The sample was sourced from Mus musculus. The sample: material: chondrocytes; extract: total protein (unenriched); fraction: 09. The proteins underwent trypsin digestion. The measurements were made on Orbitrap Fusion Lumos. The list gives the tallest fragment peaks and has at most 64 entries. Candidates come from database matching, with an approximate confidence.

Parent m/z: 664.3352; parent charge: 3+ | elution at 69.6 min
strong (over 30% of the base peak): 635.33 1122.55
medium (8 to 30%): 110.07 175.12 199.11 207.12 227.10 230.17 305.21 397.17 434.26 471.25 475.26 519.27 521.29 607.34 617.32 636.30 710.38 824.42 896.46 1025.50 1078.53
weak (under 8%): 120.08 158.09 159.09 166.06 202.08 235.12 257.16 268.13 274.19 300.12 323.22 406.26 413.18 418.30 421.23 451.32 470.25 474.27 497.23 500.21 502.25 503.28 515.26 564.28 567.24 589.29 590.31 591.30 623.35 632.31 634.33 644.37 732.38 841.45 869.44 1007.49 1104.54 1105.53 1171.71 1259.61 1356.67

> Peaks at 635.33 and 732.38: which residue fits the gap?
The spacing of 97.05 matches proline (P), whose residue mass is 97.05.

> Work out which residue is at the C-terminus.
Arginine, i.e. R.

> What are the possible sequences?
(tmtpro)-ESNPHPEWSFTTVR
Est. probability: 0.99

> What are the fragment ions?
110.07 (immonium H); 120.08 (immonium F); 158.09 (y1-NH3); 159.09 (immonium W); 175.12 (y1); 199.11 (PE-CO internal); 202.08 (SN internal); 207.12 (PH-CO internal); 227.10 (PE internal); 235.12 (PH internal); 257.16 (y2-NH3); 274.19 (y2); 305.21 (tag ion); 406.26 (a1); 413.18 (PEW internal); 434.26 (b1); 500.21 (PEWS internal); 503.28 (b2-H2O); 521.29 (b2); 607.34 (a3); 617.32 (b3-H2O); 623.35 (y5); 632.31 (b8-H2O++); 635.33 (b3); 710.38 (y6); 732.38 (b4); 841.45 (a5); 869.44 (b5); 896.46 (y7); 1007.49 (y8-H2O); 1025.50 (y8); 1104.54 (y9-H2O); 1105.53 (y9-NH3); 1122.55 (y9); 1259.61 (y10); 1356.67 (y11)

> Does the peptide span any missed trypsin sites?
No missed cleavages.

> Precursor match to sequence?
The expected m/z is 664.3363, making the error -1.6 ppm.

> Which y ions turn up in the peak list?
y1, y2, y5, y6, y7, y8, y9, y10 and y11.